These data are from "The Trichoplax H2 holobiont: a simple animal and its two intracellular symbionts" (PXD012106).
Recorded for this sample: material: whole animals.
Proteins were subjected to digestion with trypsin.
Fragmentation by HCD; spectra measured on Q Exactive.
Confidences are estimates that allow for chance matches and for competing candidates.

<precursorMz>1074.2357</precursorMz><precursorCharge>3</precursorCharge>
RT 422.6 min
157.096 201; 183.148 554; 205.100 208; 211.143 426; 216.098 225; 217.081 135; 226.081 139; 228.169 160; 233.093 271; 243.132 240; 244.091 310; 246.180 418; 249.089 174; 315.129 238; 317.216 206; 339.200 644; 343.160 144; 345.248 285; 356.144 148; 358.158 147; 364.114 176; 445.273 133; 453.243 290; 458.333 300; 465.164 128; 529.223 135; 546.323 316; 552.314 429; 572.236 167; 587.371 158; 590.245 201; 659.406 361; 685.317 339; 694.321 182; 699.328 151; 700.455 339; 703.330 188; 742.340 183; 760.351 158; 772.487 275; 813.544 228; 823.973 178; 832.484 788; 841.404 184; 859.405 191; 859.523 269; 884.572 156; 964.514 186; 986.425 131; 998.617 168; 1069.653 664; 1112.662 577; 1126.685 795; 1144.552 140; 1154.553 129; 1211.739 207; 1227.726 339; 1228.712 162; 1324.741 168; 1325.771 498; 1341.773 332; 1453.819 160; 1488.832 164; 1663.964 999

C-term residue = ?
Lysine, K.

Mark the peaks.
157.096 int(GV) | 183.148 int(PL-CO) | 205.100 a2 | 211.143 int(PL) | 216.098 int(NE-CO) | 226.081 int(NE-H2O) | 228.169 y2-H2O | 233.093 b2 | 243.132 int(LE) | 244.091 int(NE) | 246.180 y2 | 315.129 int(NEA) | 339.200 int(PLQ) | 343.160 int(EVN) | 345.248 y3 | 358.158 int(LED) | 453.243 int(PLQN) | 458.333 y4 | 552.314 int(PLQNV) | 572.236 b5-H2O | 587.371 y5 | 590.245 b5 | 685.317 b6-H2O | 700.455 y6 | 703.330 b6 | 742.340 b7-H2O | 760.351 b7 | 813.544 y7 | 823.973 y15-NH3++ | 832.484 y15++ | 841.404 b8-H2O | 859.405 b8 | 884.572 y8 | 998.617 y9 | 1112.662 y10 | 1144.552 b11 | 1211.739 y11 | 1325.771 y12 | 1453.819 y13 | 1663.964 y15

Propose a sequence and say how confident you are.
TMLEDLGVGEVNEAVPLQNVNNAILELVVK
Chance of being right: 0.90
Likely co-fragmented peptide: SEM[Oxidation]TPEELAKVEEELFNTGPLSILTQAVK, 3+, precursor 1073.88. Ions: 217.081 b2 | 317.216 y3 | 364.114 b3 | 445.273 y4 | 465.164 b4 | 546.323 y5 | 659.406 y6 | 772.487 y7 | 859.523 y8 | 1069.653 y10 | 1227.726 y12 | 1341.773 y13 | 1488.832 y14